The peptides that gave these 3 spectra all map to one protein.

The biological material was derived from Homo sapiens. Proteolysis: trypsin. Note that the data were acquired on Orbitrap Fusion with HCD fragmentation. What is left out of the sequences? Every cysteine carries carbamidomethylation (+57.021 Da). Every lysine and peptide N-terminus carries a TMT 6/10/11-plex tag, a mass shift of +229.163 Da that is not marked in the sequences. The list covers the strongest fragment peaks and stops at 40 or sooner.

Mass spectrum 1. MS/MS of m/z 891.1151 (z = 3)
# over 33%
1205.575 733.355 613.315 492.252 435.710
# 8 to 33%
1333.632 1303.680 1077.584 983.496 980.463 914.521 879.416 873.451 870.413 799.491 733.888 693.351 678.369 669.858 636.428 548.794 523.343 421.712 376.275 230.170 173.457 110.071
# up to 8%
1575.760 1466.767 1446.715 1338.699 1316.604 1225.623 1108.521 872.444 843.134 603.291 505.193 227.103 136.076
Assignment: DMWAHLLELQPQTGESSSGISR 0.99
Assigned peaks:
| m/z | ion |
|---|---|
| 110.071 | H immonium |
| 230.170 | tag ion |
| 435.710 | b5^2 |
| 492.252 | b6^2 |
| 548.794 | b7^2 |
| 603.291 | y12^2 |
| 613.315 | b8^2 |
| 669.858 | b9^2 |
| 693.351 | y7 |
| 733.355 | b4 |
| 733.888 | b10^2 |
| 870.413 | b5 |
| 879.416 | y9 |
| 980.463 | y10 |
| 983.496 | b6 |
| 1108.521 | y11 |
| 1205.575 | y12 |
| 1225.623 | b8 |
| 1316.604 | y13-17 |
| 1333.632 | y13 |
| 1338.699 | b9 |
| 1446.715 | y14 |
| 1466.767 | b10 |
| 1575.760 | y15 |

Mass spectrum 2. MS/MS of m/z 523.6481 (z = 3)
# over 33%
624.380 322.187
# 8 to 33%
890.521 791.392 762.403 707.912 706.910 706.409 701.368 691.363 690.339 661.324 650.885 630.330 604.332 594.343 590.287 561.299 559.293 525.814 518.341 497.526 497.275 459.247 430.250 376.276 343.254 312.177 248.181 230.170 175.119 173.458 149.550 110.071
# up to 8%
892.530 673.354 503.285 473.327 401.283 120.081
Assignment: ITKPHPDFR 0.98
Assigned peaks:
| m/z | ion |
|---|---|
| 110.071 | H immonium |
| 120.081 | F immonium |
| 175.119 | y1 |
| 230.170 | tag ion |
| 322.187 | y2 |
| 343.254 | b1 |
| 401.283 | b3^2 |
| 518.341 | b5^2 |
| 624.380 | b7^2 |

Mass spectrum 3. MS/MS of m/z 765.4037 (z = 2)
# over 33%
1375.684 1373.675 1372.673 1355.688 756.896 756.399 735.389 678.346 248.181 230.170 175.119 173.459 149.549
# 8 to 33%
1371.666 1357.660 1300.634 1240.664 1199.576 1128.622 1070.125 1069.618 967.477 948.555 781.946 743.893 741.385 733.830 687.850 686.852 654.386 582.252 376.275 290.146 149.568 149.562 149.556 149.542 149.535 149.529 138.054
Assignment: TMKEYEDR 0.90
Assigned peaks:
| m/z | ion |
|---|---|
| 175.119 | y1 |
| 230.170 | tag ion |
| 290.146 | y2 |
| 582.252 | y4 |
| 678.346 | b7^2 |
| 756.399 | prec-18^2 |
| 756.896 | prec-17^2 |
| 948.555 | b4 |
| 1240.664 | b6 |
| 1355.688 | b7 |

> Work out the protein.
Dynein axonemal heavy chain 10 (DNAH10, Q8IVF4).